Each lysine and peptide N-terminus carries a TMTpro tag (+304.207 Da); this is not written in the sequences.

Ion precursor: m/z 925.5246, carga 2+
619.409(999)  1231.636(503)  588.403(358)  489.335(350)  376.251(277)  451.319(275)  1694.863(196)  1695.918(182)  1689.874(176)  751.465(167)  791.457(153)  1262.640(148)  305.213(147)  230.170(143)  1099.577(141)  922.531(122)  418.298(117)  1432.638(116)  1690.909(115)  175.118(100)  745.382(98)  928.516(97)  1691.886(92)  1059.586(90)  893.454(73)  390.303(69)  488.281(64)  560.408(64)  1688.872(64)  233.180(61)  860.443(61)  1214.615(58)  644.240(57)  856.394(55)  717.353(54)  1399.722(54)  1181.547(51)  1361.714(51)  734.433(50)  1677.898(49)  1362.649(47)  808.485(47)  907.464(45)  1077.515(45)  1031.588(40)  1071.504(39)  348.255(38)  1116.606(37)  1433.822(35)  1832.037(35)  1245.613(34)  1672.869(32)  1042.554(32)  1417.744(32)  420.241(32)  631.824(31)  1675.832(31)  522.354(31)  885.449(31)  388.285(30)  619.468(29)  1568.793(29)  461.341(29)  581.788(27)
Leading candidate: ALVYGNHGDPAK 0.99
Modifications: only the fixed ones
Chemical formula: C71[13C]14H134N18[15N]4O23
Theoretical neutral mass: 1849.0343 Da
Precursor mass error: +0.2 ppm
Matched intensity: 64%
Cleavages seen: 11 of 11
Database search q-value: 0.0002
Source protein: Enoyl-[acyl-carrier-protein] reductase, mitochondrial (Mecr, Q9DCS3)
Position in protein: 45-56
Matched peaks:
  305.213 whole tag
  348.255 a1
  376.251 b1
  451.319 y1
  461.341 a2
  489.335 b2
  522.354 y2
  560.408 a3
  588.403 b3
  619.409 y3
  631.824 y9 2+
  734.433 y4
  751.465 b4
  791.457 y5
  808.485 b5
  922.531 b6
  928.516 y6
  1031.588 a7
  1042.554 y7
  1059.586 b7
  1099.577 y8
  1116.606 b8
  1214.615 b9-NH3
  1231.636 b9
  1245.613 y9-NH3
  1262.640 y9
  1361.714 y10
  1399.722 b11

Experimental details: Source organism: Mus musculus. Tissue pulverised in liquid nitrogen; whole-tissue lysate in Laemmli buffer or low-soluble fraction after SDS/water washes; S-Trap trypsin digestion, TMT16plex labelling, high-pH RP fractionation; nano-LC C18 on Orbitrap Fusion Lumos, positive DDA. Experimental condition: strain: C57BL/6J; genotype: wild type; mixed in run: ages 6, 15, 24 and 30 months. The proteins were cleaved with trypsin. Instrument for these spectra: Orbitrap Fusion Lumos.